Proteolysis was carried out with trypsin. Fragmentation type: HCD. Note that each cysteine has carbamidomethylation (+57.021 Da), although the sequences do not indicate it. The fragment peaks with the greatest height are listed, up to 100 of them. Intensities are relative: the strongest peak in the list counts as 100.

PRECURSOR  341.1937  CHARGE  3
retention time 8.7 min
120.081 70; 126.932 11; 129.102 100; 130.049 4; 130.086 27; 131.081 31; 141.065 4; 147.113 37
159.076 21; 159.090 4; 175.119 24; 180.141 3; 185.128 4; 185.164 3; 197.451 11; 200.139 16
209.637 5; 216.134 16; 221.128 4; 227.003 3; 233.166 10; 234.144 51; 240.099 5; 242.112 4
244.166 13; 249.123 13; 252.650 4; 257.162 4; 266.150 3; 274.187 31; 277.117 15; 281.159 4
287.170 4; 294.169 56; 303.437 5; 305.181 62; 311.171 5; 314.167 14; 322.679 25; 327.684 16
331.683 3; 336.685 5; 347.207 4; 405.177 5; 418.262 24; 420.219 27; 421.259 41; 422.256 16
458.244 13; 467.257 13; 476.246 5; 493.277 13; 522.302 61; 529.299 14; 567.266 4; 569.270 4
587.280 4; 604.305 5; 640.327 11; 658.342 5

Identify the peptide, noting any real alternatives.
{"AKFEQLASK": "99%"}

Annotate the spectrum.
mz,ion
147.113,y(1)
234.144,y(2)
305.181,y(3)
418.262,y(4)
209.637,y(4)++
200.139,b(2)
347.207,b(3)
476.246,b(4)
604.305,b(5)
129.102,y(1)-H2O
130.086,y(1)-NH3
216.134,y(2)-H2O
287.170,y(3)-H2O
529.299,y(5)-NH3
658.342,y(6)-NH3
467.257,y(8)-NH3++
458.244,b(4)-H2O
587.280,b(5)-NH3
405.177,int. FEQ
120.081,immonium F

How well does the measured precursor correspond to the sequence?
The mass error is -1.1 ppm, as the calculated m/z is 341.1941.

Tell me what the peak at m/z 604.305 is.
The annotation at m/z 604.305 is b(5), which stands for the first 5 residues (AKFEQ), charge 1+.

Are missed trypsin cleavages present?
The count is 1, after K2.

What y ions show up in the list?
y1, y2, y3 and y4.